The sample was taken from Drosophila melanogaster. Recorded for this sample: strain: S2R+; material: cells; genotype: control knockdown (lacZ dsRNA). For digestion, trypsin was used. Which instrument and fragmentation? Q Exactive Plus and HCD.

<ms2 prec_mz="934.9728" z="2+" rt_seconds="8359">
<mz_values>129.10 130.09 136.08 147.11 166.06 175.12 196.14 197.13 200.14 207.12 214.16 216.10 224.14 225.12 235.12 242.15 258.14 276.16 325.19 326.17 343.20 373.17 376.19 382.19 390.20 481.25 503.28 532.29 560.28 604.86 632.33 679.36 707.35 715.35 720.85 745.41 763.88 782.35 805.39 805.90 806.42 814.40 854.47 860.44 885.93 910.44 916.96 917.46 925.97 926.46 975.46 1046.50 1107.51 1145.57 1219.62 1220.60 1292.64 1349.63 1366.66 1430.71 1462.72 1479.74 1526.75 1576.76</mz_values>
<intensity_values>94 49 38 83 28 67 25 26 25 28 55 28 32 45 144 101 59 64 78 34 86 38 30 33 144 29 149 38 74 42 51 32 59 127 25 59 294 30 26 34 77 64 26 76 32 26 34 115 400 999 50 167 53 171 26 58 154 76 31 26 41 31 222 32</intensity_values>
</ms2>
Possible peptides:
#1 QLTPHFVADDIELNEK (near certain, 99%)
PTMs: none | Elemental formula: C83H129N21O28 | Theoretical neutral mass: 1867.9316 Da | Matched intensity: 86% | Cleavages seen: 14 of 15 | Protein's organism: Drosophila melanogaster | Measured neutral mass: 1867.931 Da | Order not shown by the fragments: Q1-L2
Ion assignments:
147.11 y1
276.16 y2
390.20 y3
503.28 y4
632.33 y5
745.41 y6
860.44 y7
975.46 y8
1046.50 y9
1145.57 y10
1292.64 y11
715.35 y12++
1526.75 y13
763.88 y13++
814.40 y14++
242.15 b2
343.20 b3
1366.66 b12
1479.74 b13
129.10 y1-H2O
130.09 y1-NH3
258.14 y2-H2O
373.17 y3-NH3
224.14 b2-H2O
225.12 b2-NH3
325.19 b3-H2O
326.17 b3-NH3
560.28 b5-NH3
707.35 b6-NH3
806.42 b7-NH3
1107.51 b10-NH3
1219.62 b11-H2O
1220.60 b11-NH3
1349.63 b12-NH3
1462.72 b13-NH3
1576.76 b14-NH3
214.16 a2
925.97 parent-H2O++
926.46 parent-NH3++
207.12 internal PH-CO
235.12 internal PH
382.19 internal PHF
481.25 internal PHFV